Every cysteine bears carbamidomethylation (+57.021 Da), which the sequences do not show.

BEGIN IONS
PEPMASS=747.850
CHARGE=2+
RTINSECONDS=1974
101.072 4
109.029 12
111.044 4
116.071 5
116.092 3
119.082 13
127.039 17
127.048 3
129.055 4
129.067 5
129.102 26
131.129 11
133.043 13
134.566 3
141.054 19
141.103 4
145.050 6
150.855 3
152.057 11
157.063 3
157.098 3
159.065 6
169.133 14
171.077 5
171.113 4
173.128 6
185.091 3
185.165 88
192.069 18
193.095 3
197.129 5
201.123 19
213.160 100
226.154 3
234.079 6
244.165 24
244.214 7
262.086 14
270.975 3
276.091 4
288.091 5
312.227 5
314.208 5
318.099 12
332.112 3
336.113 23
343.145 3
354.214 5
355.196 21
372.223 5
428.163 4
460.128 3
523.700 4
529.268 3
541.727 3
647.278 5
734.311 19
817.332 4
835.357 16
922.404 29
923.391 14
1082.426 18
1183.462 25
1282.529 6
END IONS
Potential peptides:
1. VLVTCSTSCDQPK (prob. 0.99)
Bond coverage: 9 of 12
Protein: Intercellular adhesion molecule 1 (ICAM1, P05362)
Protein's organism: Homo sapiens
Order not shown by the fragments: V1-L2, C9-D10, P12-K13
Fragment matches: 101.072: imm. Q, 129.102: y1-H2O, 133.043: imm. C(cam), 173.128: int(VT-CO), 185.165: a2, 201.123: int(VT), 213.160: b2, 226.154: y2-H2O, 244.165: y2, 262.086: int(TC), 312.227: b3, 314.208: int(LVT), 354.214: y3-H2O, 355.196: y3-NH3, 372.223: y3, 647.278: y5, 734.311: y6, 835.357: y7, 922.404: y8, 1082.426: y9, 1183.462: y10, 1282.529: y11

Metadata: The sample comes from Homo sapiens. HEPES/NP-40 lysis, reduction, alkylation, in-solution trypsin digestion, C18 desalting, SCX fractionation, Fe-IMAC phosphopeptide enrichment; EASY-nLC C18 nano-LC on a Q Exactive, positive-mode DDA top-10 HCD, 110 min gradient. Fragment ions were generated by HCD.